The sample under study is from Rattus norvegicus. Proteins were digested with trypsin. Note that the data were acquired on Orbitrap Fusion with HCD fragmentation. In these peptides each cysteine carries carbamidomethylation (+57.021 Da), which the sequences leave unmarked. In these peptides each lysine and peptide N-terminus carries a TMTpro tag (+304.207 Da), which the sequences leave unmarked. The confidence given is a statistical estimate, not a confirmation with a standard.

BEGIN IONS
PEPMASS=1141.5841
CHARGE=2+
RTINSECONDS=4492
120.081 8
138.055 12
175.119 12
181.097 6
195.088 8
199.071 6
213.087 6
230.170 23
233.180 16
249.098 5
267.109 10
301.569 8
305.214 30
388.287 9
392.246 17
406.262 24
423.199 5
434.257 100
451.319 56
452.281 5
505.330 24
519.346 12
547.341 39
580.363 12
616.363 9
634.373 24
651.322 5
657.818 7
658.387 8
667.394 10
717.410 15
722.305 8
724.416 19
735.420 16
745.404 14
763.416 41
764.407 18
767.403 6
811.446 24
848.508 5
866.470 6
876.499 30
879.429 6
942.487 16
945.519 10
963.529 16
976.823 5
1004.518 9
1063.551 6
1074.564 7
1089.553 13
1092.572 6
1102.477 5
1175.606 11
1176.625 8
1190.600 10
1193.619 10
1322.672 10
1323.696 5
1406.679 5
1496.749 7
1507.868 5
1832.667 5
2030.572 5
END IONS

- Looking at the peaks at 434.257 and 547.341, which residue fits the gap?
  The step is 113.084; leucine or isoleucine (L/I) has residue mass 113.084 and matches it.

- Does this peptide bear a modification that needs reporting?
  No, none to report.

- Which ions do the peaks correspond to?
  b1 = 434.257 | y1 = 451.319 | b4 = 763.416 | b2 = 547.341 | intact tag = 305.214 | b5 = 876.499 | y5 = 811.446 | a1 = 406.262 | b3 = 634.373 | y4 = 724.416 | a4 = 735.420 | y6 = 942.487 | b6 = 963.529 | b4-H2O = 745.404 | y7 = 1089.553 | y2 = 580.363 | a2 = 519.346 | b8-H2O = 1175.606 | y8 = 1190.600 | b9-H2O = 1322.672 | b6-H2O = 945.519 | y3 = 667.394 | b8 = 1193.619 | b3-H2O = 616.363 | Imm-F = 120.081 | b7-H2O = 1074.564 | b7 = 1092.572 | y10 = 1406.679 | a5 = 848.508 | y9-H2O++ = 651.322

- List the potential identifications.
  EISELSETFMSGSEK 99%

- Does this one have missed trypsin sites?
  It has none.

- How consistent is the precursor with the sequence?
  The expected m/z is 1141.5895, making the error -4.7 ppm.

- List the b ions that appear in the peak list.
  b1, b2, b3, b4, b5, b6, b7 and b8.